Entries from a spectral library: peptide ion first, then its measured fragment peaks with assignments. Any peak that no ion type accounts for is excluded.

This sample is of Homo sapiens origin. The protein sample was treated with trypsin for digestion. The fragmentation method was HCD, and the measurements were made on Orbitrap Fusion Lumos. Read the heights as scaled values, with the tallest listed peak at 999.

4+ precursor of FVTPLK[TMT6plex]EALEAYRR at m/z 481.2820
120.08 999 imm F
136.08 42 imm Y
175.12 287 y(1)+
183.15 156 int(PL-CO)
211.14 44 int(PL)
219.15 779 a(2)+
230.17 254 tag ion
247.14 200 b(2)+
283.16 178 y(4)++
348.19 40 b(3)+
404.23 53 y(6)++
439.75 192 y(7)++
455.60 221 y(9)+++
471.35 37 int(LK[TMT6plex])
493.29 248 y(10)+++
504.27 91 y(8)++
525.64 812 y(11)+++
548.30 92 y(4)-NH3+
558.34 57 int(K[TMT6plex]EA)
559.33 435 y(12)+++
565.32 72 y(4)+
568.40 50 int(PLK[TMT6plex])
592.35 40 y(13)+++
600.39 44 int(LK[TMT6plex]E)
671.43 52 int(LK[TMT6plex]EA)
674.38 69 y(9)-NH3++
677.34 111 y(5)-NH3+
682.89 46 y(9)++
694.36 76 y(5)+
697.44 43 int(PLK[TMT6plex]E)
730.92 69 y(10)-NH3++
739.43 69 y(10)++
787.96 42 y(11)++
790.42 97 y(6)-NH3+
807.45 77 y(6)+
861.45 51 y(7)-NH3+
878.48 45 y(7)+
990.50 57 y(8)-NH3+
P(correct): 99%

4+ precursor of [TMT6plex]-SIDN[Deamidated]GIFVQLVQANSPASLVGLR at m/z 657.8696
120.08 852 imm F
141.10 79 int(PA-CO)
169.10 84 int(PA)
175.12 170 y(1)+
201.12 70 int(SL)
214.15 76 int(QL-CO)
228.13 283 int(VQ)
230.17 211 tag ion
242.15 84 int(QL)
341.22 151 int(VQL)
345.22 214 y(3)+
375.20 168 int(FVQ)
406.76 89 y(8)++
444.30 132 y(4)+
545.31 326 b(3)+
644.41 292 y(6)+
660.34 316 b(4)+
717.36 654 b(5)+
802.45 210 a(6)+
812.50 701 y(8)+
830.44 999 b(6)+
899.53 205 y(9)+
977.51 543 b(7)+
1013.58 204 y(10)+
1067.58 73 y(11)-NH3+
1076.58 179 b(8)+
1084.61 268 y(11)+
1204.63 127 b(9)+
1212.67 105 y(12)+
P(correct): 99%

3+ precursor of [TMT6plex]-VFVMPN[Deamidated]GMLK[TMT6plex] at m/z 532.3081
120.08 13 imm F
213.09 119 int(PN[Deamidated])
230.17 188 tag ion
270.11 109 int(PN[Deamidated]G)
301.24 88 a(1)+
304.10 17 int(N[Deamidated]GM)
329.24 252 b(1)+
376.28 574 y(1)+
401.15 42 int(MPN[Deamidated]G)
445.25 356 y(6)++
448.31 54 a(2)+
476.31 684 b(2)+
489.36 483 y(2)+
514.23 14 int(PN[Deamidated]GML)
547.38 171 a(3)+
575.38 999 b(3)+
620.40 113 y(3)+
677.42 277 y(4)+
706.42 479 b(4)+
775.43 39 y(5)-NH3+
792.45 447 y(5)+
889.50 155 y(6)+
918.49 14 b(6)+
947.52 16 a(7)+
975.51 71 b(7)+
1106.56 11 b(8)+
P(correct): 99%

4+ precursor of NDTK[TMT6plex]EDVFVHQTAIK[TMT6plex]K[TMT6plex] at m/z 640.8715
110.07 406 imm H
120.08 177 imm F
230.08 80 b(2)+
230.17 358 tag ion
237.13 62 int(VH)
266.12 155 int(HQ)
367.27 67 y(2)++
376.28 166 y(1)+
423.81 96 y(3)++
428.61 384 y(7)+++
457.73 55 b(6)-H2O++
459.33 203 y(4)++
461.63 53 y(8)+++
466.73 140 b(6)++
507.76 73 b(7)-NH3++
509.86 878 y(5)++
510.66 51 y(9)+++
516.26 69 b(7)++
543.68 79 y(10)+++
564.88 135 y(6)-H2O++
565.37 256 y(6)-NH3++
573.88 999 y(6)++
602.34 81 int(K[TMT6plex]ED)
636.62 135 parent-NH3++++
636.87 135 parent-NH3++++ isotope
691.95 217 y(8)++
703.38 148 int(DTK[TMT6plex]E)
707.86 71 b(10)++
733.53 67 y(2)+
765.48 200 y(9)++
817.42 70 b(5)+
915.43 53 b(6)-NH3+
917.65 60 y(4)+
932.45 460 b(6)+
1003.52 52 a(7)+
1018.70 108 y(5)+
1031.52 214 b(7)+
1150.59 51 a(8)+
1178.59 273 b(8)+
1277.66 208 b(9)+
P(correct): 99%